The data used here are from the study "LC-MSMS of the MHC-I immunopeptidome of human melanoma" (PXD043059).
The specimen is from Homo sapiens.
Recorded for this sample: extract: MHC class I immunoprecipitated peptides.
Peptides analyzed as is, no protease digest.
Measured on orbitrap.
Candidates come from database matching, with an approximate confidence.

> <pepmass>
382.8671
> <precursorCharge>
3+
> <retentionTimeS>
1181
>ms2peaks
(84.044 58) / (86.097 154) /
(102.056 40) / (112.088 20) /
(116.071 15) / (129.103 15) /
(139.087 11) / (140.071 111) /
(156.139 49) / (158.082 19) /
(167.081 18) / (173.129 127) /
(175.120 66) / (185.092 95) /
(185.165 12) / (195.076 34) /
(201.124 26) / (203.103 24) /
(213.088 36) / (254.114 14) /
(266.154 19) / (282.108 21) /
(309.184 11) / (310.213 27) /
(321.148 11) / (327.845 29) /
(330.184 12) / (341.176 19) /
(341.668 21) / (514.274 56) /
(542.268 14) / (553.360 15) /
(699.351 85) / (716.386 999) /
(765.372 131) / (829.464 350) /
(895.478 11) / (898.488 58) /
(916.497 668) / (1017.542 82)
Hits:
- ETSLGQARER	firm
PTMs: none | Elemental formula: C45H79N17O18 | Calculated monoisotopic mass: 1145.5789 Da | Precursor error: +0.5 ppm | From protein: Nestin (NES, P48681) | Neutral mass: 1145.579 Da
Fragment ions: 84.044 -> Imm-E-H2O, 86.097 -> Imm-L/I, 102.056 -> a_1+, 112.088 -> Imm-R-NH3, 173.129 -> int SL-CO, 175.120 -> y_1+, 201.124 -> int SL, 203.103 -> a_2+, 213.088 -> b_2-H2O+, 266.154 -> y_4++, 330.184 -> y_5++, 514.274 -> y_4-NH3+, 699.351 -> y_6-NH3+, 716.386 -> y_6+, 829.464 -> y_7+, 898.488 -> y_8-H2O+, 916.497 -> y_8+, 1017.542 -> y_9+